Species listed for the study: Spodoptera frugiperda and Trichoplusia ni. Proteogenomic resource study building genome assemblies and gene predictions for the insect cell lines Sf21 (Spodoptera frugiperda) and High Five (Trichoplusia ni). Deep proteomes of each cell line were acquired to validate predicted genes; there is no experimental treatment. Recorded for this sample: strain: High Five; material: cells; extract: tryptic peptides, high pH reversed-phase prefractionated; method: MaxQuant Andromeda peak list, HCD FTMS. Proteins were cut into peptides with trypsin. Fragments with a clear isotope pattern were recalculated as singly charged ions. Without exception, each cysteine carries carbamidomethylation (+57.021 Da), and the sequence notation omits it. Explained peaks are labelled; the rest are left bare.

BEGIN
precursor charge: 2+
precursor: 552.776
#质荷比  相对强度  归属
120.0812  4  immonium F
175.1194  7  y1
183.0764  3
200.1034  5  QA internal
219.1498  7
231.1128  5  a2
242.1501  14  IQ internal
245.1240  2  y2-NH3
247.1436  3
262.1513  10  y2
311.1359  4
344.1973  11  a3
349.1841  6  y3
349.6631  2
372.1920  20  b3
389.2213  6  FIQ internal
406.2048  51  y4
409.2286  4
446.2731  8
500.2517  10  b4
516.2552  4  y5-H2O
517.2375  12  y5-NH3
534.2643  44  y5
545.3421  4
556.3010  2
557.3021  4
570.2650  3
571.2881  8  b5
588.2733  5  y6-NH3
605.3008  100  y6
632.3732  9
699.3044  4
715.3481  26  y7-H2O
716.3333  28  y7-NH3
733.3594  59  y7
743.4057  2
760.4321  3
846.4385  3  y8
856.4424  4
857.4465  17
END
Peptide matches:
#1 [Gln->pyro-Glu]-QFIQAQGSSR, 0.99
Elemental formula: C47H73N15O16
Calculated monoisotopic mass: 1103.5360 Da
Intensity explained: 84%
Protein: Bifunctional glutamate/proline--tRNA ligase (LOC113498448, A0A7E5W0U1)
Neutral mass: 1103.537 Da